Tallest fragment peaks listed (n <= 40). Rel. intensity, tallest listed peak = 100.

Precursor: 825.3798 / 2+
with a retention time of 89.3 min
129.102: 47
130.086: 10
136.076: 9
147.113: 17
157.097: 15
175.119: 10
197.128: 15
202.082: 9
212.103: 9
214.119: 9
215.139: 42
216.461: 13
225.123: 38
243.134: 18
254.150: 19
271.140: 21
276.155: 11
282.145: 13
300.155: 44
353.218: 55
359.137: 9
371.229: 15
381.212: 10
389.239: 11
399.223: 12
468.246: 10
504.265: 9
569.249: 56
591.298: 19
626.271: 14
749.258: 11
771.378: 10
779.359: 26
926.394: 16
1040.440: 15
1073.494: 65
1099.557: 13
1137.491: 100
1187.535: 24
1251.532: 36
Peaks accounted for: 147.113 (y1); 276.155 (y2); 389.239 (y3); 504.265 (y4); 591.298 (y5); 779.359 (y7); 926.394 (y8); 1040.440 (y9); 1137.491 (y10); 569.249 (y10²⁺); 1251.532 (y11); 626.271 (y11²⁺); 243.134 (b2); 300.155 (b3); 399.223 (b4); 129.102 (y1-H2O); 130.086 (y1-NH3); 371.229 (y3-H2O); 1073.494 (y10-CH4SO); 1187.535 (y11-CH4SO); 225.123 (b2-H2O); 282.145 (b3-H2O); 381.212 (b4-H2O); 215.139 (a2); 157.097 (internal GV); 212.103 (internal NP); 214.119 (internal VN); 271.140 (internal GVN); 359.137 (internal PNM(+15.99))
Candidate: ELGVNPNM(+15.99)GMSDLEK (98%)
Modified residues: oxidation on M8 | Elemental formula: C67H112N18O26S2 | Calculated monoisotopic mass: 1648.7437 Da | Measured neutral mass: 1648.745 Da

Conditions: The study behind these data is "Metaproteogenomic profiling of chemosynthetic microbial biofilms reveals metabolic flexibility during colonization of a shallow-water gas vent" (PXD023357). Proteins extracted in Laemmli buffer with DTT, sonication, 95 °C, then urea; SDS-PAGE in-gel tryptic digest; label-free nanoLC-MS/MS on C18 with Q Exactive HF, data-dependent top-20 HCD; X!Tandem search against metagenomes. Sample conditions: organism: microbial mat metagenome (Epsilon- and Gammaproteobacteria); material: filamentous microbial biofilm; setting: shallow-water marine gas vent, about 3 m depth; extract: total protein, Laemmli buffer and urea, in-gel trypsin digest; method: label-free nanoLC-MS/MS, C18, Q Exactive HF, data-dependent acquisition. Proteolysis was carried out with trypsin.